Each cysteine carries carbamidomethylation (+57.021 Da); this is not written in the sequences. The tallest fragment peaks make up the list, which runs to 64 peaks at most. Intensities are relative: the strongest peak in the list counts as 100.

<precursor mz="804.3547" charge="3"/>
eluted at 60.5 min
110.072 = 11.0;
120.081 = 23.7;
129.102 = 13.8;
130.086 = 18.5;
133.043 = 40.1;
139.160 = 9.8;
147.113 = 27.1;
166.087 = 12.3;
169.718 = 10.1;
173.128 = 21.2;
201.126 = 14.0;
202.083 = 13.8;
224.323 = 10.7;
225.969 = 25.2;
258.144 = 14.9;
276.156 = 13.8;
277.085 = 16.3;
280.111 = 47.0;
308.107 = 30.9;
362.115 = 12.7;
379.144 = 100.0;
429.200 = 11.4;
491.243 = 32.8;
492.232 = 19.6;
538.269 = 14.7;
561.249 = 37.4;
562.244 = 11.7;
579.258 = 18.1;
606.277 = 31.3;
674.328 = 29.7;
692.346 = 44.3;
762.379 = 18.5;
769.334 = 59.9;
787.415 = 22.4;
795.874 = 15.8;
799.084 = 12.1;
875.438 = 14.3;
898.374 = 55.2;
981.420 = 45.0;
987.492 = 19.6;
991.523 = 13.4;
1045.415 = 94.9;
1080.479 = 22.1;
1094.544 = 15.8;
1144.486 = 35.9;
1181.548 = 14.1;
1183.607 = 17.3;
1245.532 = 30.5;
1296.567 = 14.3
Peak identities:
379.14	b3
1045.42	y8
769.33	y6
898.37	y7
280.11	a2
981.42	y8-CH4SO
692.35	b6
133.04	a1
561.25	b5-H2O
1144.49	y9
491.24	y4
606.28	y5
308.11	b2
1245.53	y10
674.33	b6-H2O
147.11	y1
120.08	immonium F
787.42	b7-H2O
1080.48	y9-CH4SO
173.13	int(LS-CO)
492.23	b4
130.09	y1-NH3
579.26	b5
277.09	int(M[Oxidation]E)
258.14	y2-H2O
201.13	int(LS)
129.10	y1-H2O
276.16	y2
202.08	int(SN)
362.12	int(SNC)
Plausible peptides:
1) CFALSLISNCTVM[Oxidation]EYDSQEK | 99%
Formula: C101H159N25O37S3
Mass error: -2.8 ppm
Intensity explained: 78%
Bond coverage: 14 of 19
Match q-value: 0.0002
Precursor neutral mass: 2410.042 Da

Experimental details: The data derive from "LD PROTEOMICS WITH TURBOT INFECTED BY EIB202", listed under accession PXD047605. Sampled organism(s): Scophthalmus maximus. For digestion, trypsin was used. The peptide ions were fragmented by HCD; the mass spectrometer was Q Exactive HF.